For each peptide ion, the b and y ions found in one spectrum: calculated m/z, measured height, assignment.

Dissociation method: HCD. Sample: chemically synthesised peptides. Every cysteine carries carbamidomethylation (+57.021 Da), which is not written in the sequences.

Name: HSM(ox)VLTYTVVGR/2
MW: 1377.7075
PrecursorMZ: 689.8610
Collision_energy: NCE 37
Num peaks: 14
175.119 39 y1
225.098 100 b2
232.140 13 y2
331.209 13 y3
372.134 16 b3
430.277 4 y4
471.202 14 b4
531.325 21 y5
694.388 33 y6
795.436 80 y7
908.520 79 y8
1007.588 64 y9
1154.624 13 y10
1241.656 7 y11

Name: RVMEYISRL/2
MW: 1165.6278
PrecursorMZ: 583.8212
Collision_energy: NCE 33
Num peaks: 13
132.102 17 y1
256.177 10 b2
375.235 10 y3
387.217 11 b3
516.260 73 b4
518.274 100 b8^2
651.382 60 y5
679.323 99 b5
780.425 21 y6
792.407 91 b6
879.439 48 b7
911.466 74 y7
1010.534 61 y8

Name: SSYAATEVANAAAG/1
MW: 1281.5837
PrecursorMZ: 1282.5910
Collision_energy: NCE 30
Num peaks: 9
338.135 13 b3
409.172 39 b4
480.209 39 b5
581.257 44 b6
710.299 56 b7
809.368 54 b8
880.405 31 b9
994.448 23 b10
1065.485 100 b11

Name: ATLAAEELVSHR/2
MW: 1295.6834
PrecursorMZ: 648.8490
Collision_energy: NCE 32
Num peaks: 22
173.092 16 b2
175.119 14 y1
286.176 18 b3
312.178 8 y2
357.213 21 b4
399.210 36 y3
428.250 5 b5
435.227 2 y7^2
470.746 12 y8^2
498.278 27 y4
506.265 22 y9^2
557.293 3 b6
562.807 24 y10^2
611.362 28 y5
613.330 9 y11^2
686.336 4 b7
740.405 42 y6
799.420 2 b8
869.448 68 y7
940.485 100 y8
1011.522 80 y9
1124.606 21 y10

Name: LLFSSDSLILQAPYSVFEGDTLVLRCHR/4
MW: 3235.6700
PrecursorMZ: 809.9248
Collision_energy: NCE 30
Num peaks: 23
175.119 7 y1
227.175 13 b2
352.203 1 y8^3
374.244 2 b3
472.209 2 y3
527.801 7 y8^2
613.825 5 y10^2
650.328 14 y16^3
663.335 2 b6
674.007 2 y17^3
678.346 4 y11^2
750.367 8 b7
751.880 18 y12^2
801.414 10 y13^2
844.930 21 y14^2
863.451 14 b8
926.462 11 y15^2
974.989 100 y16^2
1010.507 26 y17^2
1054.594 4 y8
1074.536 16 y18^2
1089.619 2 b10
1131.078 12 y19^2

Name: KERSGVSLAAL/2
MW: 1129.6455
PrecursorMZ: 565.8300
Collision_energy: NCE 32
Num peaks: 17
132.102 22 y1
203.139 37 y2
274.176 5 y3
329.188 2 b6^2
372.704 9 b7^2
414.246 2 b3
429.246 39 b8^2
464.764 100 b9^2
500.283 58 b10^2
558.299 1 b5
657.368 10 b6
744.400 9 b7
857.484 26 b8
873.515 2 y9
928.521 51 b9
999.558 18 b10
1002.558 4 y10

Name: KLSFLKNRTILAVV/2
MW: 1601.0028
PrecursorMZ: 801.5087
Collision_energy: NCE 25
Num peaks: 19
217.155 2 y2
242.186 1 b2
329.218 1 b3
401.276 1 y4
476.287 1 b4
589.371 3 b5
601.374 9 b10^2
657.916 19 b11^2
680.919 6 y12^2
693.435 46 b12^2
717.466 3 b6
737.461 5 y13^2
742.969 100 b13^2
885.552 4 y8
1013.647 4 y9
1126.731 1 y10
1201.742 2 b10
1273.799 1 y11
1360.831 2 y12

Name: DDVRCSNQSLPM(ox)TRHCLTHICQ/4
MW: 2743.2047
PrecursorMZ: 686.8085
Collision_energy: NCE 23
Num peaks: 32
147.076 6 y1
231.061 3 b2
307.107 8 y2
330.130 1 b3
420.191 2 y3
424.172 5 b7^2
486.231 2 b4
488.201 17 b8^2
523.908 19 y12^3
531.717 19 b9^2
557.250 2 y4
561.602 3 y13^3
588.259 2 b10^2
590.613 2 y14^3
633.299 3 y15^3
658.298 2 y5
671.313 4 y16^3
733.293 3 b6
736.831 2 y11^2
775.681 4 b19^3
785.358 100 y12^2
805.701 2 y19^3
813.376 3 b20^3
838.724 2 y20^3
841.900 10 y13^2
847.336 7 b7
866.719 2 b21^3
885.416 20 y14^2
949.445 3 y15^2
975.395 2 b8
1062.427 5 b9
1175.511 3 b10

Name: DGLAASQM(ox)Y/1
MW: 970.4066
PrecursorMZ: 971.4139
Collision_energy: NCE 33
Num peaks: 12
173.056 3 b2
182.081 9 y1
286.140 51 b3
329.117 100 y2
357.177 45 b4
428.214 27 b5
457.175 15 y3
515.246 8 b6
544.207 16 y4
615.244 7 y5
643.305 9 b7
686.281 6 y6

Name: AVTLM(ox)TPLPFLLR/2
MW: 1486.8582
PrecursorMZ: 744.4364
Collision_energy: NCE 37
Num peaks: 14
171.113 24 b2
175.119 16 y1
272.160 29 b3
288.203 5 y2
385.245 3 b4
401.287 4 y3
548.355 2 y4
645.408 38 y5
758.492 6 y6
855.545 100 y7
956.593 39 y8
1103.628 13 y9
1216.712 2 y10
1317.760 1 y11